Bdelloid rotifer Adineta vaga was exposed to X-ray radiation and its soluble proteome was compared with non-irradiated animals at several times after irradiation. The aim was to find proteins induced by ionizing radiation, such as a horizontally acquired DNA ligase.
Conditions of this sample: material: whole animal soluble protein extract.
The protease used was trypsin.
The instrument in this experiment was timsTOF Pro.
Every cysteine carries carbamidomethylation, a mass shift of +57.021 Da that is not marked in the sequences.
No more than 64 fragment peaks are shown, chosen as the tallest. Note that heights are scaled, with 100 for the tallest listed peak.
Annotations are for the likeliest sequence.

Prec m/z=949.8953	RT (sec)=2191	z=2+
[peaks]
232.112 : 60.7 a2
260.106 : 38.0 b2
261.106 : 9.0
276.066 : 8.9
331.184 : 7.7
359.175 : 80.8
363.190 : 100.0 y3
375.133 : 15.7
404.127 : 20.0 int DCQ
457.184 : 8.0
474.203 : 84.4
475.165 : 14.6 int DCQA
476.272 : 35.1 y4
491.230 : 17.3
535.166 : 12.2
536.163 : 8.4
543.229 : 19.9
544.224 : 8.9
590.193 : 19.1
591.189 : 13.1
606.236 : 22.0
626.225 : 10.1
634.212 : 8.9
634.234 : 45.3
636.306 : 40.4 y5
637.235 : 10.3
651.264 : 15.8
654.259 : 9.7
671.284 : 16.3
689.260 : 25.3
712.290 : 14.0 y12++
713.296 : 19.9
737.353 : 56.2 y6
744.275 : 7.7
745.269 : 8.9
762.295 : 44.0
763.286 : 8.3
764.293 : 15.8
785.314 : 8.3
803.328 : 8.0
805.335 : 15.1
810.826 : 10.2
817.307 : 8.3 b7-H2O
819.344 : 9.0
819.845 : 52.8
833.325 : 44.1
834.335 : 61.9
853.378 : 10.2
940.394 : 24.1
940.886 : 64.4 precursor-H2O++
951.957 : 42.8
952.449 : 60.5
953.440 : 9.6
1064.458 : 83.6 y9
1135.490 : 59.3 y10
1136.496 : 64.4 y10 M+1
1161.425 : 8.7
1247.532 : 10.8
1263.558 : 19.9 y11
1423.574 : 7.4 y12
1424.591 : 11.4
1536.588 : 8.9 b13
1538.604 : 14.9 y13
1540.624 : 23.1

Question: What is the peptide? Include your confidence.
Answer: CVTDCQADPDTCISEK (confidence 0.90)

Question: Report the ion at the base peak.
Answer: You are looking at y3 at m/z 363.190, which corresponds to the last 3 residues (SEK), charge 1+.